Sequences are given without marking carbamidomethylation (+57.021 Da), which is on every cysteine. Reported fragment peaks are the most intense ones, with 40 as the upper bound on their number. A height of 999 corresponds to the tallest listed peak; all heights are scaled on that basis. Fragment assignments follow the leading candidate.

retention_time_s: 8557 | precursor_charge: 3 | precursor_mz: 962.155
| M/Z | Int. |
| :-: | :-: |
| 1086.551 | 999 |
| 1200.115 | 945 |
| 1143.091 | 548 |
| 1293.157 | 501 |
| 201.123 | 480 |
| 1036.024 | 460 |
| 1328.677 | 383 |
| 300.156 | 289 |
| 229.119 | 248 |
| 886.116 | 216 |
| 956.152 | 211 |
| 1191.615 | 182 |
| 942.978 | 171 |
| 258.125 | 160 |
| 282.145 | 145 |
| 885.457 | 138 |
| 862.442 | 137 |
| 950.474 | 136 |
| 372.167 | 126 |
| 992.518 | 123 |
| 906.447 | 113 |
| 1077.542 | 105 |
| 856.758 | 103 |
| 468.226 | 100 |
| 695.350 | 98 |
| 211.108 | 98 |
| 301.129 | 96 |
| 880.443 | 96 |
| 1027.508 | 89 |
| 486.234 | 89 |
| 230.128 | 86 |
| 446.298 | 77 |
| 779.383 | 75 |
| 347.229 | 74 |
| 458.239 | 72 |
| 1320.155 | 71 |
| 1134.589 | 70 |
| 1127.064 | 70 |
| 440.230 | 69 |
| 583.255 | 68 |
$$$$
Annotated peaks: 347.229 (y3 +TVK), 446.298 (y4 +V), 906.447 (y7 +CHY), 779.383 (y13(2+)), 885.457 (y15(2+) +LV), 942.978 (y16(2+) +D), 992.518 (y17(2+) +V), 1036.024 (y18(2+) +S), 1086.551 (y19(2+) +T), 1143.091 (y20(2+) +L), 1200.115 (y21(2+) +N), 1293.157 (y22(2+) +W), 862.442 (y22(3+)), 1328.677 (y23(2+) +A), 886.116 (y23(3+)), 229.119 (b2 +EV), 300.156 (b3 +A), 486.234 (b4 +W), 1320.155 (b23(2+)), 1027.508 (y18-NH3(2+)), 1077.542 (y19-H2O(2+)), 1134.589 (y20-NH3(2+)), 1191.615 (y21-NH3(2+)), 211.108 (b2-H2O), 282.145 (b3-H2O), 468.226 (b4-H2O), 583.255 (b5-NH3), 695.350 (b6-H2O), 201.123 (a2), 458.239 (a4), 956.152 (p-H2O(3+)), 230.128 (AW-CO internal), 258.125 (AW internal), 301.129 (WN internal), 372.167 (AWN internal)
Proposed peptide: EVAWNLTSVDLVRASEAHCHYVTVK
Estimated confidence: high, 99%
Modifications: only the fixed ones; Elemental formula: C127H198N36O39S; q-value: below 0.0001; Order not shown by the fragments: E1-V2, L11-V12, R13-H18, C19-Y21, V24-K25

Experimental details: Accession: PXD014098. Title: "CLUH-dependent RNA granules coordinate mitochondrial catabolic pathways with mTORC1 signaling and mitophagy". The sample analysed here came from Mus musculus. The sample: material: primary hepatocytes; genotype: liver-specific Cluh knockout. Proteolysis: trypsin. Mass spectrometer Q Exactive, fragmentation HCD.